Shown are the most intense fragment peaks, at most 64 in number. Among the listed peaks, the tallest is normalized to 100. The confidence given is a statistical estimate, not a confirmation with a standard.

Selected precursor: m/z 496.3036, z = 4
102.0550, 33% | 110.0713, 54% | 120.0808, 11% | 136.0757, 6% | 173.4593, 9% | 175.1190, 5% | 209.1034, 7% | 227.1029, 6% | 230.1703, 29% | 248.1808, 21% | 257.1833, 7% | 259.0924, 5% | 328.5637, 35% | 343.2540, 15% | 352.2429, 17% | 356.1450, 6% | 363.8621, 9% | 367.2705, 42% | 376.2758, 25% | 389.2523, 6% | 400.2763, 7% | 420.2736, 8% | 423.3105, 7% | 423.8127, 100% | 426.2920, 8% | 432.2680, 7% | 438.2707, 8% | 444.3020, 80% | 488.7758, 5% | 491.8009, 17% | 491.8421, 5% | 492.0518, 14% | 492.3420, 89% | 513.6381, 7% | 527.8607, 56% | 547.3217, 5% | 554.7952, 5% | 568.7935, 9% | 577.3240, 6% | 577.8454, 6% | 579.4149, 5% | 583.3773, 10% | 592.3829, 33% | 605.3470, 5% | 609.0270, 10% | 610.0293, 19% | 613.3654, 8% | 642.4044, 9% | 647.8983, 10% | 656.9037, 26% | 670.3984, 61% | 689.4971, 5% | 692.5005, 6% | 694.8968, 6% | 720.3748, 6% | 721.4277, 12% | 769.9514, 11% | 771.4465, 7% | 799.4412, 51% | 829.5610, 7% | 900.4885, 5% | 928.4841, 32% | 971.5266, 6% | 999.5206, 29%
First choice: [+229.1629]-LTPEEEAHLK[+229.1629]K[+229.1629] 0.99
Mods: a TMT 6/10/11-plex tag on the N-terminus, a TMT 6/10/11-plex tag on K10 and a TMT 6/10/11-plex tag on K11 | Mass error: +1.8 ppm | Explained intensity: 82% | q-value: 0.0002 | Protein: L-lactate dehydrogenase A-like 6B (LDHAL6B, Q9BYZ2) | Location: 357-367 | Order taken from the database: none
Labelled peaks: 102.0550 imm(E) | 110.0713 imm(H) | 209.1034 internal AH | 227.1029 internal PE | 230.1703 intact tag | 259.0924 internal EE | 328.5637 y4+++ | 343.2540 b1 | 352.2429 y5+++ | 356.1450 internal PEE | 367.2705 y2++ | 376.2758 y1 | 423.8127 y3++ | 426.2920 b2-H2O | 438.2707 y7+++ | 444.3020 b2 | 491.8009 parent-H2O++++ | 492.0518 parent-NH3++++ | 492.3420 y4++ | 513.6381 y9+++ | 527.8607 y5++ | 547.3217 y10+++ | 568.7935 b8++ | 583.3773 y6-H2O++ | 592.3829 y6++ | 642.4044 a4 | 647.8983 y7-H2O++ | 656.9037 y7++ | 670.3984 b4 | 721.4277 y8++ | 769.9514 y9++ | 771.4465 a5 | 799.4412 b5 | 900.4885 a6 | 928.4841 b6 | 971.5266 a7 | 999.5206 b7

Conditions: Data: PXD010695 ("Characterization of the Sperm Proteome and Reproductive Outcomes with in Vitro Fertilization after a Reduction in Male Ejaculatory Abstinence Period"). Sample from Homo sapiens. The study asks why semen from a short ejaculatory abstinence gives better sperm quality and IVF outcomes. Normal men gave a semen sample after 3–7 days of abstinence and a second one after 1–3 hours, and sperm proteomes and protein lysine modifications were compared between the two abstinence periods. Sperm proteins digested with trypsin; label-free LC-MS/MS proteomics and analysis of lysine modifications (trimethyl, butyryl, propionyl, malonyl). The protein sample was treated with trypsin for digestion. Data were collected with HCD fragmentation on Orbitrap Fusion.